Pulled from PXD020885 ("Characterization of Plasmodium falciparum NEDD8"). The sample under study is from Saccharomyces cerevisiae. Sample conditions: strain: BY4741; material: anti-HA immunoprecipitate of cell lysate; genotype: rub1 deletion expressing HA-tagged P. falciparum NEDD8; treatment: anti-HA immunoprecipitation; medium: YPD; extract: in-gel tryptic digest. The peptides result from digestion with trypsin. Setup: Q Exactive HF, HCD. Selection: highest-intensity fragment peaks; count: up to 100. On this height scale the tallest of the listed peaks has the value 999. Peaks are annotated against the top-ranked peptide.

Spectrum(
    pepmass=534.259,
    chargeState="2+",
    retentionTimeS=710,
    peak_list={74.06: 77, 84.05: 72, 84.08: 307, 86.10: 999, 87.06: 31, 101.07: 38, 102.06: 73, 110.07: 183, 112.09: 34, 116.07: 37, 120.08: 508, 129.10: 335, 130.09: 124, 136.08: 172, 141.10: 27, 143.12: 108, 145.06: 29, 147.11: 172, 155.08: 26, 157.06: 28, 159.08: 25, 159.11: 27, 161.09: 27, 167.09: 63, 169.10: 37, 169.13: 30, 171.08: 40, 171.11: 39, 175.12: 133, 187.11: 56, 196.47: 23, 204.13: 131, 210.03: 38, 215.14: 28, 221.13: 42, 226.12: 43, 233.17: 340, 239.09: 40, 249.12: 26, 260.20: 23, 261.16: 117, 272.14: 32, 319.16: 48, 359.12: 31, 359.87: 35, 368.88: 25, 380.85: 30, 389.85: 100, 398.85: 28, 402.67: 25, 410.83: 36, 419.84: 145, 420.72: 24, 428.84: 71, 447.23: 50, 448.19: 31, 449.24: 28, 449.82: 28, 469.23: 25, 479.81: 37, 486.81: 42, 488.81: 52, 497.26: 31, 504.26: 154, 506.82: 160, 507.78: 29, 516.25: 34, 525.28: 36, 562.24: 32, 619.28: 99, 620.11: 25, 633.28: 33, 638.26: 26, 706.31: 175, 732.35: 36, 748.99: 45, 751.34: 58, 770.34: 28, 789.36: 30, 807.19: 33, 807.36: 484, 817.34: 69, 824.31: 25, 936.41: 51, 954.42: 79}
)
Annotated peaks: 175.12 -> y1, 447.23 -> y4, 619.28 -> y5, 706.31 -> y6, 807.36 -> y7, 954.42 -> y8, 261.16 -> b2, 449.24 -> b4, 272.14 -> y2-NH3, 789.36 -> y7-H2O, 936.41 -> y8-H2O, 233.17 -> a2, 159.08 -> SA internal, 221.13 -> FT-CO internal, 249.12 -> FT internal, 74.06 -> T immonium, 86.10 -> L/I immonium, 87.06 -> N immonium, 112.09 -> R-NH3 immonium, 120.08 -> F immonium
Best candidate: IFTSD[Carbamidomethyl]SANR (0.70)